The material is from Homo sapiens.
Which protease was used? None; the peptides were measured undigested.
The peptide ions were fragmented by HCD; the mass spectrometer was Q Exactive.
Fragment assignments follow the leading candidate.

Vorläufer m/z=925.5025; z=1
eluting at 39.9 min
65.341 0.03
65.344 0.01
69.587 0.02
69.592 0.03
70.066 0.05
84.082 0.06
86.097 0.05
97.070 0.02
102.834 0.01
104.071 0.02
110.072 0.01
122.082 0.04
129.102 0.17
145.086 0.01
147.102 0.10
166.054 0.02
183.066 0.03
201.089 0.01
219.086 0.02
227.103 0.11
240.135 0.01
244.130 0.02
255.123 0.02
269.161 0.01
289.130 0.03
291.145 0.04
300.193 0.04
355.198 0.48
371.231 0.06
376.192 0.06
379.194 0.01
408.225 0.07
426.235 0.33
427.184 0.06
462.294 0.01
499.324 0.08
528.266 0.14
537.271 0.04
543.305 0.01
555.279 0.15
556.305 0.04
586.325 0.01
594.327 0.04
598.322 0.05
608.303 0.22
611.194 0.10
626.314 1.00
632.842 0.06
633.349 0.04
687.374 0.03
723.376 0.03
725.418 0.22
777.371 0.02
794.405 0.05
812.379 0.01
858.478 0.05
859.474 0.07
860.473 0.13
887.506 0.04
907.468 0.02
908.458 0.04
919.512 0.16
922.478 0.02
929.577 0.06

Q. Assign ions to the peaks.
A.
300.193 → y3 +PAL
371.231 → y4 +A
499.324 → y5 +K
725.418 → y7 +PE
201.089 → b2 +AE
427.184 → b4 +PE
555.279 → b5 +K
626.314 → b6 +A
723.376 → b7 +P
794.405 → b8 +A
537.271 → b5-H2O
608.303 → b6-H2O
777.371 → b8-NH3
598.322 → a6
227.103 → internal-EP
240.135 → internal-APA
355.198 → internal-PEK
426.235 → internal-PEKA
594.327 → internal-PEKAPA
70.066 → Imm-P
84.082 → Imm-K-NH3
86.097 → Imm-L/I

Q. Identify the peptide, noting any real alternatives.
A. AEPEKAPAL, 0.99